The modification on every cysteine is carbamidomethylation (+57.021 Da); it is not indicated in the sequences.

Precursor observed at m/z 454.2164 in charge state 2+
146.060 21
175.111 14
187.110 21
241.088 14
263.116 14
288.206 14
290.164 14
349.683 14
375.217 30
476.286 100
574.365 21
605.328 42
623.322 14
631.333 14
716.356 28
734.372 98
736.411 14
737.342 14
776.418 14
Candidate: [+42.0106]-MEETSLR
Confidence in the match: 98%
Alternatives: none in contention
Molecular formula: C36H62N10O15S
Theoretical neutral mass: 906.4117 Da
Error: +7.2 ppm
Bonds covered: 4 of 6
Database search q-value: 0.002
Source protein: b(0,+)-type amino acid transporter 1 (Slc7a9, Q9QXA6)
Location: 1-7
Species: Mus musculus
Precursor neutral mass: 906.418 Da
Residues the ladder does not order: T4-S5, L6-R7
Fragment matches:
y2: 288.206
y4: 476.286
y5: 605.328
y6-H2O: 716.356
y6: 734.372

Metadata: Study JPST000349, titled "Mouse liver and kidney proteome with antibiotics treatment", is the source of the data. The specimen is from Mus musculus. Conditions of this sample: material: kidney. Cleaved with trypsin. Instrument: TripleTOF 5600.